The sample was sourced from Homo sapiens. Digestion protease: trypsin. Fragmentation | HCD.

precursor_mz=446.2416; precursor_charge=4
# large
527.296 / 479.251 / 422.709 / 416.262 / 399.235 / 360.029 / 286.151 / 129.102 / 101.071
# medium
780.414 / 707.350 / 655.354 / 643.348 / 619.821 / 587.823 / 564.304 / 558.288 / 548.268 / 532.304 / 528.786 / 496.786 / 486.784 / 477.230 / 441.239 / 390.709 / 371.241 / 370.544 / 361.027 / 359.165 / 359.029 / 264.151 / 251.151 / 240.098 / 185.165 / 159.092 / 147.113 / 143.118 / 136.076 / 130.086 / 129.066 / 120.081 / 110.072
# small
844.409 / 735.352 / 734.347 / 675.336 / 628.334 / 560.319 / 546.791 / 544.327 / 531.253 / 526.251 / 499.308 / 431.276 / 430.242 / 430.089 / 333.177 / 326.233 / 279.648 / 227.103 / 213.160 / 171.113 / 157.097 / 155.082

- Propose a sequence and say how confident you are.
  RELQQAVLHM[Oxidation]EQRK
Certainty: very high, 99%

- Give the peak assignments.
  101.071,imm(Q)
110.072,imm(H)
129.102,y1-H2O
130.086,y1-NH3
143.118,int(AV-CO)
147.113,y1
171.113,int(AV)
185.165,int(VL-CO)
213.160,int(VL)
251.151,int(LH)
264.151,b4(2+)
286.151,b2
371.241,a3
390.709,y6-CH4SO(2+)
399.235,b3
422.709,y6(2+)
430.242,precursor-CH4SO(4+)
431.276,y3
479.251,y7(2+)
496.786,y8-CH4SO(2+)
527.296,b4
528.786,y8(2+)
532.304,y9-CH4SO(2+)
560.319,y4
564.304,y9(2+)
619.821,y10-NH3(2+)
628.334,y10(2+)
655.354,b5
707.350,y5
780.414,y6-CH4SO
844.409,y6